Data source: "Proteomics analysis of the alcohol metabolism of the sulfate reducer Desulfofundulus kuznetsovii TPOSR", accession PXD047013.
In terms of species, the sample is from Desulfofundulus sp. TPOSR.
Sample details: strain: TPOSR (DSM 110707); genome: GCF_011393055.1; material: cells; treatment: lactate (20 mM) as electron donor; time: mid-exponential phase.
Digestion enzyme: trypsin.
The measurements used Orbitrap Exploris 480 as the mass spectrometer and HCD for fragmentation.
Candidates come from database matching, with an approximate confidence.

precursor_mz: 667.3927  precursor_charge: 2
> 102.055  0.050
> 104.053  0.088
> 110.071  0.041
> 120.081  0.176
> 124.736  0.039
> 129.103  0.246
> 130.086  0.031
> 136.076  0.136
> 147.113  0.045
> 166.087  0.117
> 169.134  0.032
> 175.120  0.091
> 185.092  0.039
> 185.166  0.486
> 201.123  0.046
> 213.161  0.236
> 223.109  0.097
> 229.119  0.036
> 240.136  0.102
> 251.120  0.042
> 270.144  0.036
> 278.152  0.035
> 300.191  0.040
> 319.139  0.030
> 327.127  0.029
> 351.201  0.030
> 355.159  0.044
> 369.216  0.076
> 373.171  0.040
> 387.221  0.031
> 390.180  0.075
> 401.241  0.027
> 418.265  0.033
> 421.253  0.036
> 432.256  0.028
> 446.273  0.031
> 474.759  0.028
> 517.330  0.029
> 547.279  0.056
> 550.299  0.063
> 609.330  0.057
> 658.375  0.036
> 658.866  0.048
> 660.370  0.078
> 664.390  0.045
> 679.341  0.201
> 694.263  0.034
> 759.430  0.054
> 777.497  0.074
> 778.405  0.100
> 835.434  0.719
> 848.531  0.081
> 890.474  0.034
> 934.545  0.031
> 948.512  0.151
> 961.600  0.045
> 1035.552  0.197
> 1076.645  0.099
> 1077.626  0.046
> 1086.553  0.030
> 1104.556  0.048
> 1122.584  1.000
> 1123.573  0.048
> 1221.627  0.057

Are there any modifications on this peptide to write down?
No.

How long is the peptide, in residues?
Residue count: 12.

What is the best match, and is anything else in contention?
EKDLALFVSLAK
Est. probability: 99%

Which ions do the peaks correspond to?
147.113 -> y1, 418.265 -> y4, 517.330 -> y5, 664.390 -> y6, 777.497 -> y7, 848.531 -> y8, 961.600 -> y9, 1076.645 -> y10, 373.171 -> b3, 129.103 -> y1-H2O, 130.086 -> y1-NH3, 201.123 -> y2-NH3, 401.241 -> y4-NH3, 240.136 -> b2-H2O, 355.159 -> b3-H2O, 550.299 -> b10-NH3++, 102.055 -> a1, 658.375 -> precursor-H2O++, 658.866 -> precursor-NH3++, 120.081 -> Imm-F
Likely co-fragmented peptide: LVSSLGVEEFVR [z=2] - 175.120 -> y1, 213.161 -> b2, 300.191 -> b3, 387.221 -> b4, 421.253 -> y3, 679.341 -> y5, 778.405 -> y6, 835.434 -> y7, 948.512 -> y8, 1035.552 -> y9, 1122.584 -> y10